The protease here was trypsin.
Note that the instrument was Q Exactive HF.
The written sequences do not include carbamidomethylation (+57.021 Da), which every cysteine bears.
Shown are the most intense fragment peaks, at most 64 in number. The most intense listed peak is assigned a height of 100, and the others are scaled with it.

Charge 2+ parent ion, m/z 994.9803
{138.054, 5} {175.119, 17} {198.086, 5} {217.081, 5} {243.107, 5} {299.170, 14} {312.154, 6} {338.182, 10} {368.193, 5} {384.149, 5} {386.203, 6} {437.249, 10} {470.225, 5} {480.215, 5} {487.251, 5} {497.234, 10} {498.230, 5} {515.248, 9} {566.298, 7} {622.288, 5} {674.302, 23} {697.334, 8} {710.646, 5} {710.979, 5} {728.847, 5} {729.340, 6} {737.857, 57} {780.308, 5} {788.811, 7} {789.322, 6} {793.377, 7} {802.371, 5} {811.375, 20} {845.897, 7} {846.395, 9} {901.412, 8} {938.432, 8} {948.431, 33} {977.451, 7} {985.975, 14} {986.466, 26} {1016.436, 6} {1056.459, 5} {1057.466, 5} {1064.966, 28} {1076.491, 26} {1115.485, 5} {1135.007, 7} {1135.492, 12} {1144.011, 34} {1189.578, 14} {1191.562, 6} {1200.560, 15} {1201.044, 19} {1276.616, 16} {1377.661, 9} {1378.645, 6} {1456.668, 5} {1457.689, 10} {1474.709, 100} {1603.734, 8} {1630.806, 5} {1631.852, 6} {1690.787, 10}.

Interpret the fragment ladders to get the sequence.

Precursor record: m/z 994.9803 | charge 2+ | neutral mass 1987.946 Da.

y ions in order from the C-terminus, measured from water plus a proton (19.018):
y1 175.119: +156.101 = R
y2 338.182: +163.063 = Y
y3 437.249: +99.067 = V
y4 566.298: +129.049 = E
y5 697.334: +131.036 = M
y6 811.375: +114.041 = N
y7 948.431: +137.056 = H
y8 1076.491: +128.060 = Q
y9 1189.578: +113.087 = L/I
y10 1276.616: +87.038 = S
y11 1377.661: +101.045 = T
y12 1474.709: +97.048 = P
y13 1603.734: +129.025 = E
Taking the last y ion from MH+ leaves 385.22 = a gap, left open

Here is the b series, read from the N-terminus and starting from a proton (1.007):
b 299.170: +298.163 = a gap, left open
b 386.203: +87.033 = S
b 515.248: +129.045 = E

Sequence with mass gaps: [298.163 Da]SEPTSLQHNMEVYR. Any L could be I.

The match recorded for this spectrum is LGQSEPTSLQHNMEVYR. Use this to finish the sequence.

LGQ weighs 298.164, for the gap of 298.163.
Calculated mass 1987.942 Da; observed 1987.946 Da.

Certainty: 99%
Peak assignments: 175.12 -> y1, 217.08 -> internal-SE, 299.17 -> b3, 338.18 -> y2, 368.19 -> b4-H2O, 386.20 -> b4, 437.25 -> y3, 487.25 -> a5, 497.23 -> b5-H2O, 515.25 -> b5, 566.30 -> y4, 697.33 -> y5, 728.85 -> y12-H2O++, 729.34 -> y12-NH3++, 737.86 -> y12++, 793.38 -> y6-H2O, 802.37 -> y13++, 811.38 -> y6, 845.90 -> y14++, 846.40 -> y14++ iso1, 901.41 -> y15-NH3++, 938.43 -> y16++, 948.43 -> y7, 985.98 -> precursor-H2O++, 986.47 -> precursor-NH3++, 1076.49 -> y8, 1189.58 -> y9, 1276.62 -> y10, 1377.66 -> y11, 1457.69 -> y12-NH3, 1474.71 -> y12, 1603.73 -> y13, 1690.79 -> y14